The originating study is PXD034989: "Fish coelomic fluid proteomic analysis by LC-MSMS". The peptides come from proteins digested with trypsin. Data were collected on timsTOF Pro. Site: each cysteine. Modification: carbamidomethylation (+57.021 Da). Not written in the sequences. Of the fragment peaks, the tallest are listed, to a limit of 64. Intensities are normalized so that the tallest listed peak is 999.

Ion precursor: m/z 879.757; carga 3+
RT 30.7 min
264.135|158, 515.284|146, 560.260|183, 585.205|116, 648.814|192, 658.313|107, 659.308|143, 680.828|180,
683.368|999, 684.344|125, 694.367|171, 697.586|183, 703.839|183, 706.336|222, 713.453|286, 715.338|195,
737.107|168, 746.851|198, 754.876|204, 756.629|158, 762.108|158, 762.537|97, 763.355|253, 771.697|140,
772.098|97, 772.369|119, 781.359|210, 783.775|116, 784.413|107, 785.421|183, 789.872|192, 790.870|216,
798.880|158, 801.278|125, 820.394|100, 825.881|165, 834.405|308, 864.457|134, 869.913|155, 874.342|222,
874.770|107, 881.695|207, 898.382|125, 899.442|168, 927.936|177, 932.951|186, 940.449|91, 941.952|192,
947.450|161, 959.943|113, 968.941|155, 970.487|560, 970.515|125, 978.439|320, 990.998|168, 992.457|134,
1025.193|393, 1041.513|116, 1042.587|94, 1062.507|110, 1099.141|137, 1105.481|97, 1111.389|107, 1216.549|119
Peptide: TESKPDPPPTSASTEAAADTPAPAAEK
Posterior probability: 0.90
Alternative assignments: nothing close
PTMs: none
Theoretical neutral mass: 2636.2453 Da
Intensity explained: 39%
Backbone bonds with an ion: 10 of 26
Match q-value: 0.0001
Peak identities:
mz,ion
515.284,y5
560.260,b11-H2O^2+
658.313,b6
683.368,y7
706.336,y15-H2O^2+
715.338,y15^2+
763.355,b15^2+
784.413,y8
789.872,b16-H2O^2+
798.880,b16^2+
825.881,b17-NH3^2+
834.405,b17^2+
869.913,b18^2+
899.442,y9
932.951,y20-H2O^2+
941.952,y20^2+
968.941,b20-H2O^2+
970.487,y10
1041.513,y11